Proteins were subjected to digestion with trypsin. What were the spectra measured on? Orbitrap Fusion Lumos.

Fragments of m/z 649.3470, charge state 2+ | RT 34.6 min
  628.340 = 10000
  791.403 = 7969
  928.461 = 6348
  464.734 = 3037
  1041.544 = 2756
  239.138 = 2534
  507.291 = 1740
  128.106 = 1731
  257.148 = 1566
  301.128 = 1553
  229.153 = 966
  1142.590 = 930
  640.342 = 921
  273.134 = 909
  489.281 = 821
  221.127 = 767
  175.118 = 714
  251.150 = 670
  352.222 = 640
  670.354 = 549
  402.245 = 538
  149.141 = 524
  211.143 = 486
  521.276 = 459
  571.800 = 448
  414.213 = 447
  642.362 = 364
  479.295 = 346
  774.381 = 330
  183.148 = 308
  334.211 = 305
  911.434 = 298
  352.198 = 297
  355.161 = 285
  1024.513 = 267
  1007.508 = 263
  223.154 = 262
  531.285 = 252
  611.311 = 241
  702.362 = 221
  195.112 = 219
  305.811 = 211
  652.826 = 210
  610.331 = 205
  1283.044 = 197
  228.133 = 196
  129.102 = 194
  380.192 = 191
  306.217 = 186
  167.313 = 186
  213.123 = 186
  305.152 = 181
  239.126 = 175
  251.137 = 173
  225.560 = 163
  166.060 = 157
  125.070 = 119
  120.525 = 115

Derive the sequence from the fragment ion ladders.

Since the precursor at m/z 649.3470 has charge 2+, its neutral mass is 1296.679 Da.

We read the y series from the C-terminus, starting from water plus a proton (19.018):
y1 175.118: +156.100 = R
y3 402.245: +227.127 = perhaps A + R, or L/I + N, or Q + V (order unknown)
y4 531.285: +129.040 = E
y5 628.340: +97.055 = P
y6 791.403: +163.063 = Y
y7 928.461: +137.058 = H
y8 1041.544: +113.083 = L/I
y9 1142.590: +101.046 = T
MH+ exceeds the last y ion by 155.10, corresponding to L/I with the terminal +42.01

From a start of one proton (1.007), the b ions read from the N-terminal end:
b2 257.148: +256.141 = perhaps K + Q (order unknown)
b4 507.291: +250.143 = perhaps H + L/I (order unknown)
b5 670.354: +163.063 = Y
b? 1024.513: +354.159 = an unassigned stretch
MH+ - H2O - last b ion: 255.16 = perhaps R + V (order unknown)

Between the cleavages of b 1024.513 and y 402.245, by the precursor mass: 128.06 = Q
Between the cleavages of b 1024.513 and y 175.118, by the precursor mass: 99.06 = V

It matches (ac)-ITIHYPEQVR, which is 1296.683 Da by calculation. The ladders do not distinguish L from I.

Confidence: probable, 85%
Peak identities:
175.118 y(1)
402.245 y(3)
531.285 y(4)
628.340 y(5)
791.403 y(6)
928.461 y(7)
464.734 y(7)(2+)
1041.544 y(8)
521.276 y(8)(2+)
1142.590 y(9)
571.800 y(9)(2+)
257.148 b(2)
507.291 b(4)
670.354 b(5)
1024.513 b(8)
610.331 y(5)-H2O
611.311 y(5)-NH3
774.381 y(6)-NH3
911.434 y(7)-NH3
239.138 b(2)-H2O
352.222 b(3)-H2O
489.281 b(4)-H2O
128.106 a(1)
229.153 a(2)
479.295 a(4)
642.362 a(5)
640.342 prec-H2O(2+)
223.154 int IH-CO
228.133 int QV
251.150 int IH
273.134 int HY-CO
301.128 int HY
352.198 int TIH
355.161 int PEQ
414.213 int IHY